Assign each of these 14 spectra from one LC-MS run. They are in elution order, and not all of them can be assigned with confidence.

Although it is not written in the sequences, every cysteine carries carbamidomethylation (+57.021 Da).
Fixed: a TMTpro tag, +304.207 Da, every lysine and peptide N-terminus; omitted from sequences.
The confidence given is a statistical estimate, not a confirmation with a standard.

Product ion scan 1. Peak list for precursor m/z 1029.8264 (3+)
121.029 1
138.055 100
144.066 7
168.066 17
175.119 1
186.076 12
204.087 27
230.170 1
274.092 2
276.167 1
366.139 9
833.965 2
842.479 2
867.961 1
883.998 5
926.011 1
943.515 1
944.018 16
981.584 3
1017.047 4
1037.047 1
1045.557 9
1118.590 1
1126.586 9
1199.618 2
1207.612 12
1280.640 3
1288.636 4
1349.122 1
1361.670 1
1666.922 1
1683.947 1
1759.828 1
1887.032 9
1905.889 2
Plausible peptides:
* KEDALN[Glycan:HexNAc3Hex4Fuc1]ETR | 0.90
Elemental formula: C113[13C]14H213N19[15N]4O63; Species: Homo sapiens; Measured neutral mass: 3086.457 Da
Identified fragments: {"138.055": "HexNAc fragment oxonium", "204.087": "HexNAc oxonium", "168.066": "HexNAc-2H2O oxonium", "944.018": "Y1++", "1207.612": "Y4++", "186.076": "HexNAc-H2O oxonium", "1126.586": "Y3++", "366.139": "HexHexNAc oxonium", "1887.032": "Y1", "1045.557": "Y2++", "144.066": "HexNAc fragment oxonium", "1017.047": "Y1+Fuc++", "1288.636": "Y5++", "981.584": "b3", "842.479": "Y0++", "1683.947": "Y0", "276.167": "y2", "175.119": "y1", "1118.590": "Y2+Fuc++"}

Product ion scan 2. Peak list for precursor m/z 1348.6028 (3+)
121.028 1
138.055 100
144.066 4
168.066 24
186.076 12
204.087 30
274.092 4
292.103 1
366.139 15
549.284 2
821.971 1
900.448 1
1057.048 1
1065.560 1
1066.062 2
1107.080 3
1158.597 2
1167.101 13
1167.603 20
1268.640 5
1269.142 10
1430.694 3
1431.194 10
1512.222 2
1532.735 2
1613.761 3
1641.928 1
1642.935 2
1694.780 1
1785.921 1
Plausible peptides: unassigned
Measured neutral mass: 4042.787 Da

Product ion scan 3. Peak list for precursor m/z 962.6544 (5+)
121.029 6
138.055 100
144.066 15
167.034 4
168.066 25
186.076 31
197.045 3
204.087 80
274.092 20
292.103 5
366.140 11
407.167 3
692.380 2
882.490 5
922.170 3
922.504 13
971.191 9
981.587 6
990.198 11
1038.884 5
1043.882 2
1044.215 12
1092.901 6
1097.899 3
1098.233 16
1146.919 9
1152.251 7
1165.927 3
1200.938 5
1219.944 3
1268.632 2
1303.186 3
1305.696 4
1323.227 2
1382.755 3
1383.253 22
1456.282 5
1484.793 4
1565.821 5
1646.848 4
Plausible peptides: unknown
Measured neutral mass: 4808.236 Da

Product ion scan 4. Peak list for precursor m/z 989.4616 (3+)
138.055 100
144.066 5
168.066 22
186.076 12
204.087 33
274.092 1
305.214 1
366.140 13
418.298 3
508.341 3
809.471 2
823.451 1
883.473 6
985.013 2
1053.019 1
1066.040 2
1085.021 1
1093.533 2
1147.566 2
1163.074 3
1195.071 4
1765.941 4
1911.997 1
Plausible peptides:
* LYLDHNN[Glycan:HexNAc3Hex4Fuc1]LTR | 0.90
Elemental formula: C117[13C]7H201N21[15N]2O59; Species: Homo sapiens; Measured neutral mass: 2965.363 Da
Identified fragments: {"138.055": "HexNAc fragment oxonium", "204.087": "HexNAc oxonium", "168.066": "HexNAc-2H2O oxonium", "366.140": "HexHexNAc oxonium", "186.076": "HexNAc-H2O oxonium", "883.473": "Y1++", "144.066": "HexNAc fragment oxonium", "1765.941": "Y1", "418.298": "b1", "985.013": "Y2++", "1066.040": "Y3++", "809.471": "b4", "1911.997": "Y1+Fuc", "305.214": "whole tag"}

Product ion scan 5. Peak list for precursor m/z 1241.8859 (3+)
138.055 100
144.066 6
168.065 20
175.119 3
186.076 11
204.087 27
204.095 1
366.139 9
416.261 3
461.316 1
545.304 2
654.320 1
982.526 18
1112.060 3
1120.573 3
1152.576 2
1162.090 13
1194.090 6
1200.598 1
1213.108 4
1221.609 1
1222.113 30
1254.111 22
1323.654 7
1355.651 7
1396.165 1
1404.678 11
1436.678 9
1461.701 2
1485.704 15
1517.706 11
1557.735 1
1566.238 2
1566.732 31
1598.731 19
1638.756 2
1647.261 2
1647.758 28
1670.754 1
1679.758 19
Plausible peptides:
* RGTFTDCALAN[Glycan:HexNAc3Hex5]M[Oxidation]TEQIR | 0.90
Elemental formula: C143[13C]7H248N30[15N]2O72S2; Species: Homo sapiens; Measured neutral mass: 3722.636 Da
Identified fragments: {"138.055": "HexNAc fragment oxonium", "204.087": "HexNAc oxonium", "1254.111": "Y1++", "168.065": "HexNAc-2H2O oxonium", "1598.731": "Y5++", "982.526": "b6", "186.076": "HexNAc-H2O oxonium", "1517.706": "Y4++", "1436.678": "Y3++", "366.139": "HexHexNAc oxonium", "1355.651": "Y2++", "144.066": "HexNAc fragment oxonium", "416.261": "y3", "175.119": "y1", "545.304": "y4", "1152.576": "Y0++", "461.316": "b1"}

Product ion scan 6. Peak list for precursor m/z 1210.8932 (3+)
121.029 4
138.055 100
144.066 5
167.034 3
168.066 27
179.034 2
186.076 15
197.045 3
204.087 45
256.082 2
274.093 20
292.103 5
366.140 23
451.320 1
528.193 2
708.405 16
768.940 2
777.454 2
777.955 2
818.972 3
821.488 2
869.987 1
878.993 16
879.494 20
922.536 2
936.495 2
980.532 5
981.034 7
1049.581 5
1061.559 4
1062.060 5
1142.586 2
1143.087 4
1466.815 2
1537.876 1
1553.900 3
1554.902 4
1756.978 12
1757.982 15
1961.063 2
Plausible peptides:
* GGNVTLPCK with an N-glycan of about 2077 Da, composition not settled | 0.90
Measured neutral mass: 3629.658 Da
Identified fragments: {"138.055": "HexNAc fragment oxonium", "204.087": "HexNAc oxonium", "168.066": "HexNAc-2H2O oxonium", "366.140": "HexHexNAc oxonium", "879.494": "Y1++ 13C", "878.993": "Y1++", "708.405": "y3", "186.076": "HexNAc-H2O oxonium", "1757.982": "Y1 13C", "1756.978": "Y1", "981.034": "Y2++ 13C", "1062.060": "Y3++ 13C", "980.532": "Y2++", "144.066": "HexNAc fragment oxonium", "1143.087": "Y4++ 13C", "1554.902": "Y0 13C", "1061.559": "Y3++", "1553.900": "Y0", "777.955": "Y0++ 13C", "777.454": "Y0++", "821.488": "y4", "528.193": "Hex2HexNAc oxonium", "922.536": "y5", "1142.586": "Y4++", "451.320": "y1"}

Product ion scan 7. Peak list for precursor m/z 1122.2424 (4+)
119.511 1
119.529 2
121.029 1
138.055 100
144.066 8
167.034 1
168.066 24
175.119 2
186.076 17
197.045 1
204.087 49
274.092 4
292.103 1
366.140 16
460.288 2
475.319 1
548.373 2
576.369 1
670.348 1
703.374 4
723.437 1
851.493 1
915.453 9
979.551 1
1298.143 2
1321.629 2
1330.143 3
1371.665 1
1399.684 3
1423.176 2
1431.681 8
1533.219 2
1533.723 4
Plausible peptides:
* GLTFQQNASSM[Oxidation]CVPDQDTAIR, glycosylated (about 1826 Da of glycan, composition uncertain), taking the precursor as the M+1 isotope peak | 0.90
Measured neutral mass: 4484.940 Da
Identified fragments: {"138.055": "HexNAc fragment oxonium", "204.087": "HexNAc oxonium", "168.066": "HexNAc-2H2O oxonium", "186.076": "HexNAc-H2O oxonium", "366.140": "HexHexNAc oxonium", "915.453": "y8", "1431.681": "Y1++", "144.066": "HexNAc fragment oxonium", "1533.723": "Y2++ 13C", "703.374": "y6", "1330.143": "Y0++", "460.288": "y4", "175.119": "y1", "1533.219": "Y2++", "548.373": "a3", "851.493": "b5", "475.319": "b2", "979.551": "b6", "723.437": "b4", "576.369": "b3"}

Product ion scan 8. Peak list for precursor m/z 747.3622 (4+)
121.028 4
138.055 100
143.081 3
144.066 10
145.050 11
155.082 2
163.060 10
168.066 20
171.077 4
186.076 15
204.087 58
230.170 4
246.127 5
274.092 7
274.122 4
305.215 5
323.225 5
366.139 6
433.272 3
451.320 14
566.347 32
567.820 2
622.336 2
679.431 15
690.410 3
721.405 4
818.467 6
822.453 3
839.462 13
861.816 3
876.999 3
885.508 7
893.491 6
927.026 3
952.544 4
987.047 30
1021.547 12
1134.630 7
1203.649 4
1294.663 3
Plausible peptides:
* NVTAQICIDK plus an N-glycan near 1216 Da; its composition is open | 0.90
Measured neutral mass: 2985.420 Da
Identified fragments: {"138.055": "HexNAc fragment oxonium", "204.087": "HexNAc oxonium", "566.347": "y2", "987.047": "Y1++", "168.066": "HexNAc-2H2O oxonium", "679.431": "y3", "186.076": "HexNAc-H2O oxonium", "451.320": "y1", "839.462": "y4", "144.066": "HexNAc fragment oxonium", "885.508": "Y0++", "366.139": "HexHexNAc oxonium", "818.467": "b5", "246.127": "int IC-CO", "305.215": "whole tag", "952.544": "y5", "274.122": "int IC", "690.410": "b4"}

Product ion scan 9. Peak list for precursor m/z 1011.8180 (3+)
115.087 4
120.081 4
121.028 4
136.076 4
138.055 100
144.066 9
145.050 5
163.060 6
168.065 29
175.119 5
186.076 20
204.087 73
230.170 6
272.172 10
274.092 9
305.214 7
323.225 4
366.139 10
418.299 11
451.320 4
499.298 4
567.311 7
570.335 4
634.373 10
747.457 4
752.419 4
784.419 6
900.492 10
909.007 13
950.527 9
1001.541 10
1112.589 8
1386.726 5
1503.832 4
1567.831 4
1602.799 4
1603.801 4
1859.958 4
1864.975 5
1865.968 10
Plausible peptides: not identified
Measured neutral mass: 3032.432 Da

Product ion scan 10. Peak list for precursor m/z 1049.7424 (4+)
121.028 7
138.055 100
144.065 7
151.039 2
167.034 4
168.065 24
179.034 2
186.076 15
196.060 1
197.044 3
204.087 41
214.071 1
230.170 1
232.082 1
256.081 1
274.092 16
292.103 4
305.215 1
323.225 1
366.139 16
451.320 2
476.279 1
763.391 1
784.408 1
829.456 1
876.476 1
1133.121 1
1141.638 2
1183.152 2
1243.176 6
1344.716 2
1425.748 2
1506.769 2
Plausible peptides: none found
Measured neutral mass: 4194.940 Da

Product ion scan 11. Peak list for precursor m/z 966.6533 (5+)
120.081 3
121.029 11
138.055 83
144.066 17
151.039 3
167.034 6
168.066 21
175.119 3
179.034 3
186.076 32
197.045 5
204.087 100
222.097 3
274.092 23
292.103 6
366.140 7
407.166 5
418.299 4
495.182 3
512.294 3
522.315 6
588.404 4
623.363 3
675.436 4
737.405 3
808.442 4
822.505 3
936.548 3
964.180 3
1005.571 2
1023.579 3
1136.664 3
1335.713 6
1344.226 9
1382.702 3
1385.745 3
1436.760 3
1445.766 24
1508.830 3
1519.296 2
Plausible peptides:
* LGLSFNSISAVDN[Glycan:HexNAc6Hex3Fuc1NeuAc1]GSLANTPHLR | 0.90
Elemental formula: C194[13C]7H327N39[15N]2O94; Species: Homo sapiens; Measured neutral mass: 4828.230 Da
Identified fragments: {"204.087": "HexNAc oxonium", "138.055": "HexNAc fragment oxonium", "186.076": "HexNAc-H2O oxonium", "1445.766": "Y1++", "274.092": "NeuAc-H2O oxonium", "168.066": "HexNAc-2H2O oxonium", "144.066": "HexNAc fragment oxonium", "1344.226": "Y0++", "366.140": "HexHexNAc oxonium", "292.103": "NeuAc oxonium", "522.315": "y4", "675.436": "b4", "418.299": "b1", "808.442": "y7", "588.404": "b3", "1136.664": "b8", "1508.830": "b12", "1023.579": "b7", "120.081": "immonium F", "936.548": "b6", "737.405": "y6", "623.363": "y5", "822.505": "b5", "175.119": "y1", "964.180": "Y1+++", "1005.571": "b7-H2O"}

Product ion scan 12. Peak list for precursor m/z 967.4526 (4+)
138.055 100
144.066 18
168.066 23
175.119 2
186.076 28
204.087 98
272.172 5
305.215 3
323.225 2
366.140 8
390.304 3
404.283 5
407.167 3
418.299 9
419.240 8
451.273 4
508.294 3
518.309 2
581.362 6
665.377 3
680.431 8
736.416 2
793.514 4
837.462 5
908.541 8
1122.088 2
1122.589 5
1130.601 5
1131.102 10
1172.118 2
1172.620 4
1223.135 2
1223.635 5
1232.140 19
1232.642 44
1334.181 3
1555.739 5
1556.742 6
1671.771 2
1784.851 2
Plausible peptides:
* IYVLDGTQNDTAFVFPR carrying about 1607 Da of N-glycan of unsettled composition | 0.90
Measured neutral mass: 3865.781 Da
Identified fragments: {"138.055": "HexNAc fragment oxonium", "204.087": "HexNAc oxonium", "1232.642": "Y1++ 13C", "186.076": "HexNAc-H2O oxonium", "168.066": "HexNAc-2H2O oxonium", "1232.140": "Y1++", "144.066": "HexNAc fragment oxonium", "1131.102": "Y0++ 13C", "418.299": "b1", "419.240": "y3", "908.541": "b5", "680.431": "b3", "366.140": "HexHexNAc oxonium", "581.362": "b2", "272.172": "y2", "837.462": "y7", "1130.601": "Y0++", "793.514": "b4", "665.377": "y5", "390.304": "a1", "305.215": "whole tag", "175.119": "y1", "518.309": "y4", "736.416": "y6"}

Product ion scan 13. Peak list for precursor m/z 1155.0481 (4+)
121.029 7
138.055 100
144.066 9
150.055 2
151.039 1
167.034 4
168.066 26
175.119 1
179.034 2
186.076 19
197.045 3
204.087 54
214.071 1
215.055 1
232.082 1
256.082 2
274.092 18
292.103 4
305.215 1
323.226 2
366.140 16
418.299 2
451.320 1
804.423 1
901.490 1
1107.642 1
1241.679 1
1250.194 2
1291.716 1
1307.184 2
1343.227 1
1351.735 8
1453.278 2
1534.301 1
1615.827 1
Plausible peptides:
* LGSFEGLVN[Glycan:HexNAc5Hex5NeuAc1]LTFIHLQHNR picked at isotope +1 | 0.90
Elemental formula: C189[13C]7H312N36[15N]2O88; Species: Homo sapiens; Measured neutral mass: 4616.163 Da (M+1 peak)
Identified fragments: {"138.055": "HexNAc fragment oxonium", "204.087": "HexNAc oxonium", "168.066": "HexNAc-2H2O oxonium", "186.076": "HexNAc-H2O oxonium", "274.092": "NeuAc-H2O oxonium", "366.140": "HexHexNAc oxonium", "144.066": "HexNAc fragment oxonium", "1351.735": "Y1++", "292.103": "NeuAc oxonium", "1453.278": "Y2++", "1250.194": "Y0++", "418.299": "b1", "175.119": "y1", "804.423": "y6", "901.490": "Y1+++", "1534.301": "Y3++", "305.215": "whole tag", "1107.642": "b8"}

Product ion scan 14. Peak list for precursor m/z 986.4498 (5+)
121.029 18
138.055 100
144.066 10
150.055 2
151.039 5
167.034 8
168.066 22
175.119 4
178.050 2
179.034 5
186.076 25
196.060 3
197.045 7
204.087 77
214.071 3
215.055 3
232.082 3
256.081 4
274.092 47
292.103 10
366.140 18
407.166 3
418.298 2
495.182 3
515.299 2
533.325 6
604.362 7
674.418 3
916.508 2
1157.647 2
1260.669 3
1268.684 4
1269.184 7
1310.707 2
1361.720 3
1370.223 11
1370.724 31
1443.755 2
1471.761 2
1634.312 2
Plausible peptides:
* LDAPTNLQFVNETDSTVLVR, glycosylated (about 2392 Da of glycan, composition uncertain) | 0.90
Measured neutral mass: 4927.213 Da
Identified fragments: {"138.055": "HexNAc fragment oxonium", "204.087": "HexNAc oxonium", "274.092": "NeuAc-H2O oxonium", "1370.724": "Y1++ 13C", "186.076": "HexNAc-H2O oxonium", "168.066": "HexNAc-2H2O oxonium", "366.140": "HexHexNAc oxonium", "1370.223": "Y1++", "292.103": "NeuAc oxonium", "144.066": "HexNAc fragment oxonium", "1269.184": "Y0++ 13C", "604.362": "b3", "533.325": "b2", "1268.684": "Y0++", "175.119": "y1", "674.418": "y6", "916.508": "b6", "1157.647": "b8", "418.298": "b1", "1471.761": "Y2++"}

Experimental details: Material from Homo sapiens was analysed. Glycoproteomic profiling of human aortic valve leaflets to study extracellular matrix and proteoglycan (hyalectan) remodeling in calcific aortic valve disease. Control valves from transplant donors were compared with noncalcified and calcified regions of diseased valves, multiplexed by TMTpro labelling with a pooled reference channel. Sample conditions: material: aortic valve leaflet; extract: guanidine HCl extract, glycopeptide enriched (HILIC-Z); multiplexed groups: control valve, noncalcified and calcified regions of diseased valve, pooled reference. The protease here was trypsin. The peptide ions were fragmented by HCD; the mass spectrometer was Orbitrap Ascend.